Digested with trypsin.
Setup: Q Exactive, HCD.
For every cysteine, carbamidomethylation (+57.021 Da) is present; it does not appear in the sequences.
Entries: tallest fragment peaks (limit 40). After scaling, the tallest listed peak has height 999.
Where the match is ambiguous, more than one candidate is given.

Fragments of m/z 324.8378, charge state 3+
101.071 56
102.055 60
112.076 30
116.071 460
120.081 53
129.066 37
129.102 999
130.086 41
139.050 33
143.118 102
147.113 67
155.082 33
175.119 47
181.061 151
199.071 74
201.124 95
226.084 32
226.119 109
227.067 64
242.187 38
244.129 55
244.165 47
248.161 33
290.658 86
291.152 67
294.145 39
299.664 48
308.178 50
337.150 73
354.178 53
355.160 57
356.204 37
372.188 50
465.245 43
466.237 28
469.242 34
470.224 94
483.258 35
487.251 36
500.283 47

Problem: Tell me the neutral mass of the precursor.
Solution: Result 971.492 Da; calc: (m/z − 1.00728) × 3.

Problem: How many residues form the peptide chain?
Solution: A total of 8 residues.

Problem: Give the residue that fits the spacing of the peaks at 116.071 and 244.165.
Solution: The spacing of 128.094 matches lysine (K), whose residue mass is 128.095.

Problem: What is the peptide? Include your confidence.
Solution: EDLKQDKP
How sure: 0.99

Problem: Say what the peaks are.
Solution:
mz,ion
116.07,y1
470.22,y4-NH3
227.07,b2-H2O
102.06,a1
101.07,imm(Q)
244.13,y4 2+
308.18,y5 2+
372.19,internal KQD
299.66,y5-NH3 2+
500.28,internal KQDK
244.17,y2
356.20,y6-NH3 2+
487.25,y4
469.24,y4-H2O